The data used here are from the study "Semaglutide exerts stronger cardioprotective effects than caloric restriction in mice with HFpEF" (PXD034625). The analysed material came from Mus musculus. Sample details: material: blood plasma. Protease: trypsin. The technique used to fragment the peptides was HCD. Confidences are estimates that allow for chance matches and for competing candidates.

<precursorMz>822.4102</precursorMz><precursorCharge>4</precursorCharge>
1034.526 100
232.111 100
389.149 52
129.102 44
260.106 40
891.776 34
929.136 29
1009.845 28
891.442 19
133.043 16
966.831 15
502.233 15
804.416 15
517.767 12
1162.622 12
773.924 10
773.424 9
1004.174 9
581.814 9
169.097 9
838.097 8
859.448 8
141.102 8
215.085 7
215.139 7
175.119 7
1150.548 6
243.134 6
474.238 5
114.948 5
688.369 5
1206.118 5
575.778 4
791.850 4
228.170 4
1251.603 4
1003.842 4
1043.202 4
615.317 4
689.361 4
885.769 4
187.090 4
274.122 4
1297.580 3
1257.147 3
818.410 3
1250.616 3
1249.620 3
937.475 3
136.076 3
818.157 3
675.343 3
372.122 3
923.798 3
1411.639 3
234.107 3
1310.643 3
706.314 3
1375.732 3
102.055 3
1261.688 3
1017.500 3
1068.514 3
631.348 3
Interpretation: C(cam)VEILC(cam)TPPRVEN(deam)GDGINVKPVYKENER, probable
Molecular formula: C140H228N40O47S2 | Calculated mass: 3285.6122 Da | Explained intensity: 80% | Bonds covered: 15 of 27 | Precursor neutral mass: 3285.612 Da
Assigned peaks: y1 (175.119); y5 (675.343); y7 (937.475); y8 (1034.526); y8^2+ (517.767); y9 (1162.622); y9^2+ (581.814); y10 (1261.688); y10^2+ (631.348); y11 (1375.732); y11^2+ (688.369); y13^2+ (773.424); y15^2+ (859.448); y21^2+ (1206.118); y21^3+ (804.416); y22^3+ (838.097); y23^3+ (891.442); y24^3+ (929.136); y25^3+ (966.831); y26^3+ (1009.845); b2 (260.106); b3 (389.149); b4 (502.233); b5 (615.317); y8-NH3 (1017.500); a1 (133.043); a2 (232.111); a4 (474.238); prec-NH3^4+ (818.157); internal EI-CO (215.139); internal VK (228.170); internal EI (243.134); internal LC(cam) (274.122); immonium E (102.055); immonium Y (136.076); y13^2+ iso1 (773.924); prec-NH3^4+ iso1 (818.410); y23^3+ iso1 (891.776)